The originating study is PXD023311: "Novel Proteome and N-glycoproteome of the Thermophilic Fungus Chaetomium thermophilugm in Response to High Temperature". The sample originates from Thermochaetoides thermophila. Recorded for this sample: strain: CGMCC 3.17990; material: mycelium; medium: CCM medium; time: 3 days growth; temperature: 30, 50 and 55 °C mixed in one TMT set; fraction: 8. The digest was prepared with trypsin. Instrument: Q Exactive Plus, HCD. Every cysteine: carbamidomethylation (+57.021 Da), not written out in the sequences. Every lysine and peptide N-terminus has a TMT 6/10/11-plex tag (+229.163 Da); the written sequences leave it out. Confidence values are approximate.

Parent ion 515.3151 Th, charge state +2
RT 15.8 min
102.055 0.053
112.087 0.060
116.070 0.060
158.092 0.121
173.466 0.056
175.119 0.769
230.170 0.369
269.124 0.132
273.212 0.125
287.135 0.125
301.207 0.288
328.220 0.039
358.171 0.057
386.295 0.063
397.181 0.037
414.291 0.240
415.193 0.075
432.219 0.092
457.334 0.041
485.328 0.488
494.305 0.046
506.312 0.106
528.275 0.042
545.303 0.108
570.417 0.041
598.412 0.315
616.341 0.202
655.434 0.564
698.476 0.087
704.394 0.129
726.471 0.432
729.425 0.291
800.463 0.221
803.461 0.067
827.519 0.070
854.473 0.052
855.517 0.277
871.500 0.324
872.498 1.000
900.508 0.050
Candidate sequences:
#1 ALALGAER	almost certain
Formula: C42[13C]4H81N12[15N]O13 | Calculated mass: 1028.6181 Da | Matched intensity: 71% | Measured neutral mass: 1028.616 Da | Residues whose order the peaks leave open: none
Explained peaks:
- y1, 175.12
- b5, 655.43
- b3, 485.33
- b6, 726.47
- intact tag, 230.17
- b4, 598.41
- y7, 729.43
- b1, 301.21
- b7, 855.52
- b2, 414.29
- y6, 616.34
- y2-NH3, 287.14
- a1, 273.21
- y1-NH3, 158.09
- y5, 545.30
- parent-H2O++, 506.31
- y4, 432.22
- a6, 698.48
- y4-NH3, 415.19
- a7, 827.52
- a2, 386.30
- Imm-R-NH3, 112.09
- y3-NH3, 358.17
- Imm-E, 102.06
- y5-NH3, 528.28
- a3, 457.33
- a4, 570.42